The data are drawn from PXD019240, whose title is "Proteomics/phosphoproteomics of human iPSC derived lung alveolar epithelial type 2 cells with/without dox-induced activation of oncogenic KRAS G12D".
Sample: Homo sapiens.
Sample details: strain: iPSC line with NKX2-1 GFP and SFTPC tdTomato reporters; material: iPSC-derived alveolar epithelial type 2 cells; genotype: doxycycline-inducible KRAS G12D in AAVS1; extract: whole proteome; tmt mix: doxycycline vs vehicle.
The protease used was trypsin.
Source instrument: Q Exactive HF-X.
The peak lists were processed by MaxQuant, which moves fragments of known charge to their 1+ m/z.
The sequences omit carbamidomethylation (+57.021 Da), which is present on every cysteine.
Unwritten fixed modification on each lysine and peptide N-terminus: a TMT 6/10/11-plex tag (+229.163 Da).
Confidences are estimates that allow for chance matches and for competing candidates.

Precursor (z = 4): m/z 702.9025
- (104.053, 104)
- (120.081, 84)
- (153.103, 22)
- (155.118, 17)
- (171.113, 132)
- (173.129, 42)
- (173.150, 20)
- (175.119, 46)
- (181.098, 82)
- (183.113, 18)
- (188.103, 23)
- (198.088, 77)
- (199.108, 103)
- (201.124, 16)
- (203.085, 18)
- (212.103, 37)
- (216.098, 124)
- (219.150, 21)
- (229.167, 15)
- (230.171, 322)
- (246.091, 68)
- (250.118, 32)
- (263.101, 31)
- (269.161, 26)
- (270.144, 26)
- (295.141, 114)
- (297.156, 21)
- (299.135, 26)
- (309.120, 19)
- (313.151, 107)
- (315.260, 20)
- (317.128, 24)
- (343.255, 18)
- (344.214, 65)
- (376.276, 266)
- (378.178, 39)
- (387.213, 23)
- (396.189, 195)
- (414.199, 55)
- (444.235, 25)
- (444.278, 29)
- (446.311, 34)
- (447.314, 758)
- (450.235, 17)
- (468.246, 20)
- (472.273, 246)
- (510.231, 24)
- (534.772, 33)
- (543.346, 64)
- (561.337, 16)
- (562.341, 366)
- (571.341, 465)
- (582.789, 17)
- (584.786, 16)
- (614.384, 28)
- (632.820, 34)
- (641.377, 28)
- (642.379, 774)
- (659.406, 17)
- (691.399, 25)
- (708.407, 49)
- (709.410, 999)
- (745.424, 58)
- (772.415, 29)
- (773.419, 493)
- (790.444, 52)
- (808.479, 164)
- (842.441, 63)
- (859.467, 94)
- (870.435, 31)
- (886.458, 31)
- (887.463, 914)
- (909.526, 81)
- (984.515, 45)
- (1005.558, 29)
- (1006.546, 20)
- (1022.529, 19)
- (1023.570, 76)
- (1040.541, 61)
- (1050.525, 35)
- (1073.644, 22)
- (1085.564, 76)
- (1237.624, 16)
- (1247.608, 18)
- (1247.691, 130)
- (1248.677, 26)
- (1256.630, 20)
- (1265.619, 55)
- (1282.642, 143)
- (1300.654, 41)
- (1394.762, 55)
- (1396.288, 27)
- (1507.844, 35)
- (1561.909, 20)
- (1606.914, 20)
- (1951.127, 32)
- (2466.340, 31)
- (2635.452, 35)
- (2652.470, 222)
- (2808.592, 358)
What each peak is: 175.119 is y1 | 1073.644 is y6 | 1561.909 is y10 | 2466.340 is y16 | 343.255 is b1 | 1247.691 is b7 | 1394.762 is b8 | 1507.844 is b9 | 1606.914 is b10 | 642.379 is y8-18^2+ | 745.424 is b9-18^2+ | 315.260 is a1 | 2808.592 is prec | 120.081 is Imm-F | 230.171 is tag ion
Candidate peptides:
1. ISKESEDFIVEQYKHLR (90%)
Precursor mass error: +0.7 ppm
Explained intensity: 19%
Bonds covered: 7 of 16
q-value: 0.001
Observed mass: 2807.581 Da
Order not shown by the fragments: S2-D7, Q12-L16